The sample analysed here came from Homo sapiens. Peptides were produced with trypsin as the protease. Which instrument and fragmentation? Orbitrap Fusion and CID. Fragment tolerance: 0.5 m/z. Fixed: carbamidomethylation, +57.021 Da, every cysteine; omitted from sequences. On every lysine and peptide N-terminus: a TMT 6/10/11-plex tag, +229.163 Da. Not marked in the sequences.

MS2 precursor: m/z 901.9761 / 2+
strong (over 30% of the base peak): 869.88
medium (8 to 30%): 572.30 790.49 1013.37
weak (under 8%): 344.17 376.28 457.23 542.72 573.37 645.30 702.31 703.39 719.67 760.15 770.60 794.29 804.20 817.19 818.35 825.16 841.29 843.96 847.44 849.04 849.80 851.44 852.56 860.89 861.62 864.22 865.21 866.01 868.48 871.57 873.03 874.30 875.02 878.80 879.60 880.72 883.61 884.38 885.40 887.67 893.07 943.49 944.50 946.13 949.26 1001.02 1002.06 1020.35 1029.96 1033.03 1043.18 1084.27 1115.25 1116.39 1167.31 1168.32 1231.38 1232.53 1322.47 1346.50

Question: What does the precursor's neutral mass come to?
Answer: 1801.938 Da, from (m/z − 1.00728) × 2.

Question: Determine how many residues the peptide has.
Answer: 14 residues long.

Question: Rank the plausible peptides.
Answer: NLDFAPGVNM(ox)QPVR
Confidence: 99%
Could also be: none found

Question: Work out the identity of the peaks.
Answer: 1013.37 y9, 572.30 b3, 790.49 b5, 944.50 b7, 702.31 b4-NH3, 893.07 prec-H2O 2+, 573.37 b3 isotope

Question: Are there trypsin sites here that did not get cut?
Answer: It has none.

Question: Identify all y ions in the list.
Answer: y9.

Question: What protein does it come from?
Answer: FRAS1-related extracellular matrix protein 2 (FREM2, Q5SZK8), residues 2067 to 2080.

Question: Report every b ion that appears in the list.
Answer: b3, b5 and b7.